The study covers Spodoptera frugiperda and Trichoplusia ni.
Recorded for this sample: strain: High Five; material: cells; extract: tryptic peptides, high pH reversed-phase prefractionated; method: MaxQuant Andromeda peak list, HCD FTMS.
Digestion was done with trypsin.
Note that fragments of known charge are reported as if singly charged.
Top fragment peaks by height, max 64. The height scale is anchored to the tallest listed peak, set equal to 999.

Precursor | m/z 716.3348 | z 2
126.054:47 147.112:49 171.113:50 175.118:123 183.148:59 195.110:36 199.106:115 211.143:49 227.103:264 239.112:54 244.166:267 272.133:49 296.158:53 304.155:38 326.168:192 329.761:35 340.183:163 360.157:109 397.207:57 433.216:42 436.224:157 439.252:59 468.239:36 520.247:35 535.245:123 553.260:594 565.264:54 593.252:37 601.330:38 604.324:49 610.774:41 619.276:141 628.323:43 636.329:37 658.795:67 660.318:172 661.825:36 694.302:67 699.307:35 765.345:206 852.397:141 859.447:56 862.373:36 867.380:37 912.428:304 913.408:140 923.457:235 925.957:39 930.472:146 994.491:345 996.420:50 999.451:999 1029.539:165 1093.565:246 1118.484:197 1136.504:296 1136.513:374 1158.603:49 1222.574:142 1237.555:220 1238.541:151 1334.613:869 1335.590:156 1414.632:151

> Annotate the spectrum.
175.12 y1 | 436.22 y3 | 565.26 y4 | 694.30 y5 | 765.35 y6 | 912.43 y7 | 999.45 y8 | 1136.51 y9 | 1237.56 y10 | 619.28 y10++ | 1334.61 y11 | 195.11 b2 | 296.16 b3 | 433.22 b4 | 520.25 b5 | 867.38 b8 | 996.42 b9 | 272.13 y2-NH3 | 1118.48 y9-H2O | 610.77 y10-NH3++ | 658.80 y11-H2O++ | 171.11 int PT-CO | 199.11 int PT | 239.11 int TH

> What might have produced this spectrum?
PPTHSFAEEFNR
Conf.: near certain, 99%